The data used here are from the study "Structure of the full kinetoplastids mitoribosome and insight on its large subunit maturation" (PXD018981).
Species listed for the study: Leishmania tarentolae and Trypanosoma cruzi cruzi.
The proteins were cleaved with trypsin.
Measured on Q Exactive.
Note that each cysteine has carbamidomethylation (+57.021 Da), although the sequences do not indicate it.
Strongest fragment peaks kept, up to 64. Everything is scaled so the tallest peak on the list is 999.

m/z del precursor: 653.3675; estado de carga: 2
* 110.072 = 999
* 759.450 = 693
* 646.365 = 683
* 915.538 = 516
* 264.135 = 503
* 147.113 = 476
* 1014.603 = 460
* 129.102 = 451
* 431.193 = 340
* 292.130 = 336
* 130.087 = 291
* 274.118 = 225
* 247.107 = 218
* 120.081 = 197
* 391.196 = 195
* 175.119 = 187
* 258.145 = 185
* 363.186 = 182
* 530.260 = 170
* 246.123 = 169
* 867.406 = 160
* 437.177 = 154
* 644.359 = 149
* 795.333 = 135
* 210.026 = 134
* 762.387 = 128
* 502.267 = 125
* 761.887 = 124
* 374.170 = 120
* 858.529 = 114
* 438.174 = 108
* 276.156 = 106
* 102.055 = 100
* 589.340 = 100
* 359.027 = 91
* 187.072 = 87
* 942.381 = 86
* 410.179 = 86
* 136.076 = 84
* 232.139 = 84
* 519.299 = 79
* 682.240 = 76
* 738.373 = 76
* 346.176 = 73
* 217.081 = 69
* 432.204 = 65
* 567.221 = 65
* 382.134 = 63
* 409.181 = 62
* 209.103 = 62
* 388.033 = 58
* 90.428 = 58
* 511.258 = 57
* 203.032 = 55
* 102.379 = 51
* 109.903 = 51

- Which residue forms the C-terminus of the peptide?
  Arginine [R].

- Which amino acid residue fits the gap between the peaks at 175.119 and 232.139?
  That is a gap of 57.020, so it matches glycine (G) (residue mass 57.021).

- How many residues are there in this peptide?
  Length: 13 residues.

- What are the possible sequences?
  QYVGVLGTAGKGR
Confidence: firm
Lower-ranked matches: -

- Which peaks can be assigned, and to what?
  175.119 y1, 232.139 y2, 589.340 y6, 646.365 y7, 759.450 y8, 858.529 y9, 915.538 y10, 1014.603 y11, 292.130 b2, 391.196 b3, 274.118 b2-H2O, 374.170 b3-NH3, 431.193 b4-NH3, 530.260 b5-NH3, 264.135 a2, 644.359 prec-H2O²⁺, 136.076 immonium Y
Probable second peptide in the scan: ADNHEDLFSEK (2+), giving 147.113 y1, 187.072 b2, 276.156 y2, 363.186 y3, 438.174 b4, 682.240 b6, 738.373 y6, 795.333 b7, 867.406 y7